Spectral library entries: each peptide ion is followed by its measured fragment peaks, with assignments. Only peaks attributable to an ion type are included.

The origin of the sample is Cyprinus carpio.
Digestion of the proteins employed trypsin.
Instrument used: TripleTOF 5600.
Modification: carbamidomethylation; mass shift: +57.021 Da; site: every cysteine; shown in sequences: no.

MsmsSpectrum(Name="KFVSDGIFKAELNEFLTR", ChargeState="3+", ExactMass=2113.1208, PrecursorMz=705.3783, Mz=np.array([120.08, 259.15, 276.17, 375.25, 779.41, 870.46, 892.49, 993.53, 1021.53, 1092.56, 1220.65, 1367.70]), relInt=np.array([404, 170, 347, 347, 424, 237, 530, 467, 284, 1000, 114, 114]), annotation=["immonium F", "b2-NH3", "b2", "b3", "y6", "y15 2+", "y7", "y17 2+", "y8", "y9", "y10", "y11"])
Confidence in the match: 99%

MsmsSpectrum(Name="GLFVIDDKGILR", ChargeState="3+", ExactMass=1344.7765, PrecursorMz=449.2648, Mz=np.array([120.08, 143.12, 175.12, 213.16, 219.15, 229.12, 247.14, 284.19, 288.20, 293.71, 318.18, 344.14, 351.22, 408.73, 458.30, 465.27, 514.80, 579.33, 586.40, 588.34, 701.43, 798.45, 799.42, 816.45, 911.53, 912.52, 929.54, 1028.59]), relInt=np.array([391, 606, 82, 59, 334, 35, 215, 58, 71, 47, 72, 72, 142, 131, 476, 512, 238, 47, 442, 466, 419, 46, 29, 948, 23, 46, 1000, 23]), annotation=["immonium F", "a2", "y1", "VI internal", "FV-CO internal", "ID internal", "FV internal", "GIL internal", "y2", "y5 2+", "b3", "IDD internal", "y6 2+", "y7 2+", "y4", "y8 2+", "y9 2+", "y10-H2O 2+", "y5", "y10 2+", "y6", "y7-H2O", "y7-NH3", "y7", "y8-H2O", "y8-NH3", "y8", "y9"])
Confidence in the match: 99%